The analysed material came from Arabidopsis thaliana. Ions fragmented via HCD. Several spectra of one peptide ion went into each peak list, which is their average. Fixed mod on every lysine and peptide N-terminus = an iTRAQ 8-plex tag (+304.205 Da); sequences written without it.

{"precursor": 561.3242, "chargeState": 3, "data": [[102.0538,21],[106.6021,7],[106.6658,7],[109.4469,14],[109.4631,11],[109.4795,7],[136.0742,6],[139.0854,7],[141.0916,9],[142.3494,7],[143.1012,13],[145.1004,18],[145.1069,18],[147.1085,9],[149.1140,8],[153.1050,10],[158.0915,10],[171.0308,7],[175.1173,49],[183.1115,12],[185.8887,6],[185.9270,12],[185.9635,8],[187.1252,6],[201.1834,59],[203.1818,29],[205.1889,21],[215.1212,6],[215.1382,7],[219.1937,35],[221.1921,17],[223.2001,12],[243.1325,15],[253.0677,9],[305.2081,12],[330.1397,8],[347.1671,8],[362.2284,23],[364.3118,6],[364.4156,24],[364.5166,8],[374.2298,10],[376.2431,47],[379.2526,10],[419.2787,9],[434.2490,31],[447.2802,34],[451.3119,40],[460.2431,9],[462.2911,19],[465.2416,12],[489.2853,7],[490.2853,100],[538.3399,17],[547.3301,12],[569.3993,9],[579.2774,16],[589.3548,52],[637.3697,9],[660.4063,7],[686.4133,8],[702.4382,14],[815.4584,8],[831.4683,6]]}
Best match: GQVLEVDGEK
Confidence: secure, 99%
Chemical formula: C59[13C]14H124N18[15N]2O24; Share of listed intensity explained: 28%; Bonds covered: 7 of 9; Residues the ladder does not order: V6-D7, G8-E9
Fragment assignments: 102.0538 (E immonium); 305.2081 (intact tag); 362.2284 (b1); 451.3119 (y1); 462.2911 (a2); 490.2853 (b2); 589.3548 (b3); 637.3697 (y3); 702.4382 (b4); 831.4683 (b5)